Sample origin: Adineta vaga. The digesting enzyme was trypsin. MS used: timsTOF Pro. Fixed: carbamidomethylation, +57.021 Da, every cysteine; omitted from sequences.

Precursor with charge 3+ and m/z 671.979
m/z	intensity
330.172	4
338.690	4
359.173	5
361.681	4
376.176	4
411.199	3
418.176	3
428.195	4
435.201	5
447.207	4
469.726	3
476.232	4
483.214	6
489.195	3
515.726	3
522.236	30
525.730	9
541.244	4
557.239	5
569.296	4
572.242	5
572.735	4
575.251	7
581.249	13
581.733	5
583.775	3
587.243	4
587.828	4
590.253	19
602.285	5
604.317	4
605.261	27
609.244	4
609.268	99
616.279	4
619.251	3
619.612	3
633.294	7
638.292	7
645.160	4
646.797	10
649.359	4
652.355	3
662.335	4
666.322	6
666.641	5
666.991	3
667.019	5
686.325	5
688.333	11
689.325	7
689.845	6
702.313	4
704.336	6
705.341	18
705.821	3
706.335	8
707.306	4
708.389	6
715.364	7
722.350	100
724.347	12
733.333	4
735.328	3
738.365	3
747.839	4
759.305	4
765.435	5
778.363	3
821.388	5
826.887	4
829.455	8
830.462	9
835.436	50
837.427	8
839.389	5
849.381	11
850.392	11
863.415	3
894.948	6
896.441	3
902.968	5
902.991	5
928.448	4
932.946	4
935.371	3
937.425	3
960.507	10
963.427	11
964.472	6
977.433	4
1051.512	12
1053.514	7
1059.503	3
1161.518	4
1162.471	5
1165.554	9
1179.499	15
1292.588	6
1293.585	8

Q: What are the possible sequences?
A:
1. MKDTEPFNSELLSSMER: 99%

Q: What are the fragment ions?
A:
ion	m/z
y6	722.350
y5	609.268
y7	835.436
y4	522.236
b5	605.261
b10²⁺	590.253
y12²⁺	705.341
b10	1179.499
b10-H2O²⁺	581.249
y9	1051.512
b7 M+1	850.392
int. PFNSEL	688.333
b8	963.427
b7	849.381
b11²⁺	646.797
b9²⁺	525.730
y10	1165.554
b11 M+1	1293.585
int. PFNSE	575.251
y6-H2O	704.336
y8	964.472
b11	1292.588
a7	821.388
b10-NH3	1162.471
y3	435.201
int. PFN	359.173
y6²⁺	361.681
b6	702.313
y16-H2O²⁺	932.946
y3-NH3	418.176

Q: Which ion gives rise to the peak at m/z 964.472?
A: The ion observed at m/z 964.472 is y8. It represents the last 8 residues (ELLSSMER), charge 1+.

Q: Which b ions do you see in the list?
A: b5, b6, b7, b8, b9, b10 and b11.

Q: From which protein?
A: Uncharacterized protein (EDS130_LOCUS4228, A0A813S102, Adineta ricciae), residues 114 to 130 (shared; other genes: 1).